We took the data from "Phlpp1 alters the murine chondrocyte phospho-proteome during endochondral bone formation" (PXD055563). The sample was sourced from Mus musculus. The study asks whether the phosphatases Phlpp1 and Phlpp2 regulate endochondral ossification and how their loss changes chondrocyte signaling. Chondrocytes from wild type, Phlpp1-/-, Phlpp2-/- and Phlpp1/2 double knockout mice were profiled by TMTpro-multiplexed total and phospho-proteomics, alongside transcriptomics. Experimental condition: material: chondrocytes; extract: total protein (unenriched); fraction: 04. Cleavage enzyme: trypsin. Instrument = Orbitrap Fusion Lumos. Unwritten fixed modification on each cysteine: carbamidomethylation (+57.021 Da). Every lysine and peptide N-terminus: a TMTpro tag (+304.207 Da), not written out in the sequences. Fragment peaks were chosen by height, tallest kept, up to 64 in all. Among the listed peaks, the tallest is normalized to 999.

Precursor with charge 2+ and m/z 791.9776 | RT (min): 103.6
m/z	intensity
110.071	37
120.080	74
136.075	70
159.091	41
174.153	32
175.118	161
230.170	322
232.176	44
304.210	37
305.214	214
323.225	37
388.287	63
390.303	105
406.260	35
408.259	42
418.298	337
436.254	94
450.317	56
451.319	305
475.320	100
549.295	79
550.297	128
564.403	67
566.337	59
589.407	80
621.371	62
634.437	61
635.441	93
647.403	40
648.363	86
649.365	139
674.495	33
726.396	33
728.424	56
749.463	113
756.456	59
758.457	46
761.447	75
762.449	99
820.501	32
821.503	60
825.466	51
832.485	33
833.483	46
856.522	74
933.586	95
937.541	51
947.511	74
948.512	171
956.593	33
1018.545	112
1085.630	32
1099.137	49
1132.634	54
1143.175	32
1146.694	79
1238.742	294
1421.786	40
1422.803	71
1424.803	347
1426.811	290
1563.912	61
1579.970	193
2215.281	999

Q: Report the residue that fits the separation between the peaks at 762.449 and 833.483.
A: The difference is 71.034, which corresponds to alanine (A), residue mass 71.037.

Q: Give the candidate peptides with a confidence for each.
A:
- MNVLADALK - 0.99

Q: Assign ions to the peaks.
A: tag ion 305.214 | a1 408.259 | b1 436.254 | y1 451.319 | b2 550.297 | y2 564.403 | a3 621.371 | y3 635.441 | b3 649.365 | b4 762.449 | y5 821.503 | b5 833.483 | b6 948.512 | b8 1132.634

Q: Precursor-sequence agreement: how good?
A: Calculated m/z: 791.9777; error: -0.2 ppm.

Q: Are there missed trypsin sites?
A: None present.

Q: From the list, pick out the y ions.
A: y1, y2, y3 and y5.

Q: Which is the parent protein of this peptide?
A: Small ribosomal subunit protein uS8 (Rps15a, P62245), residues 4 to 12.